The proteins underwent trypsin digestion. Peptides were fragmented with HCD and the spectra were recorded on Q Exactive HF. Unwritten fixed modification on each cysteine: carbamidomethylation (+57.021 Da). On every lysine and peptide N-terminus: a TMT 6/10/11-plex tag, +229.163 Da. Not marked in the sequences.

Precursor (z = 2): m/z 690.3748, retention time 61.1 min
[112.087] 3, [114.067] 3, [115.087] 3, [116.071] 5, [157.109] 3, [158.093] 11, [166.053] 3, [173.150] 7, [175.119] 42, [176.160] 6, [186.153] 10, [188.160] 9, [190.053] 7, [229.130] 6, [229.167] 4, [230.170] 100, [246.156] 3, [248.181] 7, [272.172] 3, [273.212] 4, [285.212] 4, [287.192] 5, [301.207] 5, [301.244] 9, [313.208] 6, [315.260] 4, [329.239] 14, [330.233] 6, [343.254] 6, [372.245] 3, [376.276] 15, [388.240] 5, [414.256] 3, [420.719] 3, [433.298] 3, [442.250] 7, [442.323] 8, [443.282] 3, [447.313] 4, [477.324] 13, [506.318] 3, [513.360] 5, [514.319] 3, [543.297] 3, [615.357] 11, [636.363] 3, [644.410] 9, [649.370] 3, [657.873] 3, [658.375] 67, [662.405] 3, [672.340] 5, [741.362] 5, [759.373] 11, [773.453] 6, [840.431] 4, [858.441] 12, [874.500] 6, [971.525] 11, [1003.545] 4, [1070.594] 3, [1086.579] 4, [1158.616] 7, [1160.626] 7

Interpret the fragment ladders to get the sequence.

The precursor appears at m/z 690.3748 with charge 2+; its neutral mass is 1378.735 Da.

The y-ion series, read from the C-terminus, with a start of 19.018 (water plus a proton):
y1 175.119: +156.101 = R
y2 246.156: +71.037 = A
y(n) 644.410: +398.254 = an unassigned stretch
y(n) 773.453: +129.043 = E
y(n) 874.500: +101.047 = T
y(n) 1003.545: +129.045 = E
Last y ion to whole peptide (MH+): 376.20 = M(+15.99) with the terminal +229.16

Together the steps give M(ox)ETE<398.254>AR, with each open stretch written as its mass.

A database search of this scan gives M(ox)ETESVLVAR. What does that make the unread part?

398.254 = SVLV (calculated 398.253)
Its calculated mass is 1378.733 Da, and the precursor gives 1378.735.

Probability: 99%
Assigned peaks:
| m/z | ion |
|---|---|
| 112.09 | imm(R-NH3) |
| 157.11 | y1-H2O |
| 158.09 | y1-NH3 |
| 175.12 | y1 |
| 229.13 | y2-NH3 |
| 230.17 | tag ion |
| 246.16 | y2 |
| 442.25 | b2-CH4SO |
| 543.30 | b3-CH4SO |
| 644.41 | y6 |
| 658.38 | parent-CH4SO^2 |
| 672.34 | b4-CH4SO |
| 759.37 | b5-CH4SO |
| 773.45 | y7 |
| 858.44 | b6-CH4SO |
| 874.50 | y8 |
| 971.53 | b7-CH4SO |
| 1003.55 | y9 |
| 1070.59 | b8-CH4SO |